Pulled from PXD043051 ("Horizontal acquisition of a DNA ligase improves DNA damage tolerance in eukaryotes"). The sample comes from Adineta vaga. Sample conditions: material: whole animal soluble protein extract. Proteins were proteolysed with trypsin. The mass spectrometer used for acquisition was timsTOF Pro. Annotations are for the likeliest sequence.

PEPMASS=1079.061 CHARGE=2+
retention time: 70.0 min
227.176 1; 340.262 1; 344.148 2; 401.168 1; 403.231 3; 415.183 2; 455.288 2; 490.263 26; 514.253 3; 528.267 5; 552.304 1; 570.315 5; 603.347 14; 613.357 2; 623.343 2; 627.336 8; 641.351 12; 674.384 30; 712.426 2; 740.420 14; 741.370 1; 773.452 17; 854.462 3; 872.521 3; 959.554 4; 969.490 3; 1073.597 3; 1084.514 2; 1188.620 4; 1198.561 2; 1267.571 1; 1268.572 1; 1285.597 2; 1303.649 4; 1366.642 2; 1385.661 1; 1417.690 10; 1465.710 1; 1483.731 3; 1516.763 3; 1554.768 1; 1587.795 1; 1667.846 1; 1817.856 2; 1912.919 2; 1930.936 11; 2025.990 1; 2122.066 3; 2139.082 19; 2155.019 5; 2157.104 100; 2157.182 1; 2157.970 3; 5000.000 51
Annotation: {"403.231": "y3 +QQK", "490.263": "y4 +S", "603.347": "y5 +L", "674.384": "y6 +A", "773.452": "y7 +V", "872.521": "y8 +V", "959.554": "y9 +S", "1073.597": "y10 +N", "1188.620": "y11 +D", "1303.649": "y12 +D", "1417.690": "y13 +N", "1516.763": "y14 +V", "1587.795": "y15 +A", "1817.856": "y17 +DD", "1930.936": "y18 +I", "227.176": "b2 +LI", "340.262": "b3 +I", "455.288": "b4 +D", "570.315": "b5 +D", "641.351": "b6 +A", "740.420": "b7 +V", "854.462": "b8 +N", "969.490": "b9 +D", "1084.514": "b10 +D", "1198.561": "b11 +N", "1285.597": "b12 +S", "1483.731": "b14 +VV", "1554.768": "b15 +A", "1667.846": "b16 +L", "1912.919": "y18-H2O", "552.304": "b5-H2O", "623.343": "b6-H2O", "1267.571": "b12-H2O", "1268.572": "b12-NH3", "1366.642": "b13-H2O", "1465.710": "b14-H2O", "613.357": "a6", "712.426": "a7", "2157.104": "prec", "344.148": "internal IDD", "401.168": "internal DDAV", "415.183": "internal IDDA"}
Suggested sequence: LIIDDAVNDDNSVVALSQQK
Confidence: confident
Chemical formula: C91H153N25O35
Calculated mass: 2156.0961 Da
Intensity explained: 75%
Observed mass: 2156.107 Da